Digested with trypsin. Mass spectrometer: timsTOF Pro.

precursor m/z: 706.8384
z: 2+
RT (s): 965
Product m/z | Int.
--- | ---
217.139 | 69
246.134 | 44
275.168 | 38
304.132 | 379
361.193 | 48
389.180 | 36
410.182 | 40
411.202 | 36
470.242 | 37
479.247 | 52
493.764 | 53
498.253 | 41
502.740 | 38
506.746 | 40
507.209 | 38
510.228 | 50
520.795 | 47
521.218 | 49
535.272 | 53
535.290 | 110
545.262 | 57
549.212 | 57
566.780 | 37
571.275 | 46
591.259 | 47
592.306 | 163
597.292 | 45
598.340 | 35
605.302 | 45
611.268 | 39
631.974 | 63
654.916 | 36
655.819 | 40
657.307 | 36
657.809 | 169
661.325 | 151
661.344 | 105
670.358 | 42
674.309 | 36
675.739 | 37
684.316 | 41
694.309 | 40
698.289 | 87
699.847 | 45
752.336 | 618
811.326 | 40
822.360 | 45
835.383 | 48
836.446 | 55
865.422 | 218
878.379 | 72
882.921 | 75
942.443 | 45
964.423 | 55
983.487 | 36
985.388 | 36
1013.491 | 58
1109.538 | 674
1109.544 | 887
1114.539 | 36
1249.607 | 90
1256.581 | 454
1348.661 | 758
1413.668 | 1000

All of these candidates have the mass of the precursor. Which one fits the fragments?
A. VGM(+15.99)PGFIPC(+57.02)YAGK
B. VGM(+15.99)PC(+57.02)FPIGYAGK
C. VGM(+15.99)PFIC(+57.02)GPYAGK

The answer is C, VGM(+15.99)PFIC(+57.02)GPYAGK. b and y ions matched: 6 for A, 6 for B and 12 for C.

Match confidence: 0.99
Ions assigned: 275.168 -> y3 +AGK; 535.290 -> y5 +PY; 592.306 -> y6 +G; 752.336 -> y7 +C(+57.02); 865.422 -> y8 +I; 506.746 -> y9²⁺ +F; 1109.544 -> y10 +P; 1256.581 -> y11 +M(+15.99); 657.307 -> y12²⁺ +G; 304.132 -> b3 +VGM(+15.99); 661.344 -> b6 +PFI; 878.379 -> b8 +C(+57.02)G; 1249.607 -> y12-CH4SO; 389.180 -> internal GPYA